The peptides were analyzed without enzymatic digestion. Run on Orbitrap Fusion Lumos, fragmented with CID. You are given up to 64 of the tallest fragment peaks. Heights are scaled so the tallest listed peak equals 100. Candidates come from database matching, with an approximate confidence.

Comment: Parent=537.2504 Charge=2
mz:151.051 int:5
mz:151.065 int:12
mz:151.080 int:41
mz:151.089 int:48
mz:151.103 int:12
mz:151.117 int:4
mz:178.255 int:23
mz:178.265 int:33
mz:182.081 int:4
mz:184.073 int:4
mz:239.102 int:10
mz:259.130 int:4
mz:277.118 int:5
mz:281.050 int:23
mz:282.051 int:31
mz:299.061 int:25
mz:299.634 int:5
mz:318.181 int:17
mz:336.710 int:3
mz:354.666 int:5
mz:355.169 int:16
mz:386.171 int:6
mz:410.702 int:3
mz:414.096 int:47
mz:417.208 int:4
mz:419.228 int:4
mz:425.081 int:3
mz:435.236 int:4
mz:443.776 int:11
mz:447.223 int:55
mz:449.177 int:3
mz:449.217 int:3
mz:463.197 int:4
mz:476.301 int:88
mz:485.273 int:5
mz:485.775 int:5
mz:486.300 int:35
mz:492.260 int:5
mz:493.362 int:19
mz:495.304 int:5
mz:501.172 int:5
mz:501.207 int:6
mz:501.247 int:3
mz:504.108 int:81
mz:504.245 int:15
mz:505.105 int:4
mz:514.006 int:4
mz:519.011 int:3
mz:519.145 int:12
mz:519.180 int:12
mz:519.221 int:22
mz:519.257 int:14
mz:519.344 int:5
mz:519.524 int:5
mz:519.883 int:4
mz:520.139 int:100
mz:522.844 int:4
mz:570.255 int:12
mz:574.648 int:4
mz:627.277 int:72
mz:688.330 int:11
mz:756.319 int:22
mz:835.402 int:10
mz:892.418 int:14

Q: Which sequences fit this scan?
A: AVFEGPSFGY (very high)

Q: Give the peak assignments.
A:
182.08: y1+
239.10: y2+
386.17: y3+
570.26: y5+
627.28: y6+
756.32: y7+
318.18: b3+
447.22: b4+
504.25: b5+
688.33: b7+
835.40: b8+
892.42: b9+
419.23: a4+

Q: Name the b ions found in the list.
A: b3, b4, b5, b7, b8 and b9.

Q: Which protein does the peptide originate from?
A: Dystrobrevin alpha (DTNA, Q9Y4J8), residues 180 to 189; it is shared, with other genes numbering 1.